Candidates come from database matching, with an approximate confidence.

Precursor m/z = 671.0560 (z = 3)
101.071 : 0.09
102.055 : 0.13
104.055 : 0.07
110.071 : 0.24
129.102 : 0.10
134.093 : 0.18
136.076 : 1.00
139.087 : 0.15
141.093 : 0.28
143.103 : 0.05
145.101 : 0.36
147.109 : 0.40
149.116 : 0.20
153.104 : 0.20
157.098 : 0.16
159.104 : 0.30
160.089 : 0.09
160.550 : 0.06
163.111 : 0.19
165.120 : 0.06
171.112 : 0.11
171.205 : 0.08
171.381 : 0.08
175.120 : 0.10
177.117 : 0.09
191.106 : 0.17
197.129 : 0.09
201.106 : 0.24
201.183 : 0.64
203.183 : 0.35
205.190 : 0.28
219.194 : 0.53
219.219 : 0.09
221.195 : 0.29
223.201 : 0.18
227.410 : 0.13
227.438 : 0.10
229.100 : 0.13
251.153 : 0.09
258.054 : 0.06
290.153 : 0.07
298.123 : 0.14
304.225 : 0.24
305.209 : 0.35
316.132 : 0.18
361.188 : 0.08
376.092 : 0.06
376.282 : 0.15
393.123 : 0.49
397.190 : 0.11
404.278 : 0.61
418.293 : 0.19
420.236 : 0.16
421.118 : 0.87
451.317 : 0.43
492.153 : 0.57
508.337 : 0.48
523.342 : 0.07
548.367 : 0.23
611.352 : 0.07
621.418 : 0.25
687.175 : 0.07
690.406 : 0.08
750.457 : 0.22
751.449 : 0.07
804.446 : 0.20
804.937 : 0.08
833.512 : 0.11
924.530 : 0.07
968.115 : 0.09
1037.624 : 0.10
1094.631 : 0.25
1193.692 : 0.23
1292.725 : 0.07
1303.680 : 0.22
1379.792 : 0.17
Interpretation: [+304.2054]-VPMSVVNFERPK[+304.2054] [very high, 99%]
Mods: an iTRAQ 8-plex tag on the N-terminus and an iTRAQ 8-plex tag on K12 | Precursor mass error: -4.2 ppm | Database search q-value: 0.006 | Protein match: Large ribosomal subunit protein bL9m (MRPL9, A0A452E9L1) | Taxon: Capra hircus | Precursor neutral mass: 2010.146 Da | Residues whose order the peaks leave open: P2-M3, S4-V5, N7-F8, E9-R10
Annotated peaks: imm. E at 102.055, imm. M at 104.055, a1 at 376.282, b1 at 404.278, y1 at 451.317, y2 at 548.367, y9 2+ at 690.406, y11 2+ at 804.446, y4 at 833.512, y6 at 1094.631, y7 at 1193.692, y9 at 1379.792

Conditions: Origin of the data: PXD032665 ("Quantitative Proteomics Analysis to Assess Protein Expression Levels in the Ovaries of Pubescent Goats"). Sample: Capra hircus. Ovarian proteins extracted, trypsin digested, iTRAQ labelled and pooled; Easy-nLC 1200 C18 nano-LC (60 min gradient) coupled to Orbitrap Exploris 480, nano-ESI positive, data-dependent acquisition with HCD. Recorded for this sample: strain: Anhui white goat; material: ovary; itraq mix: prepubertal and pubertal ovaries. Digestion: trypsin.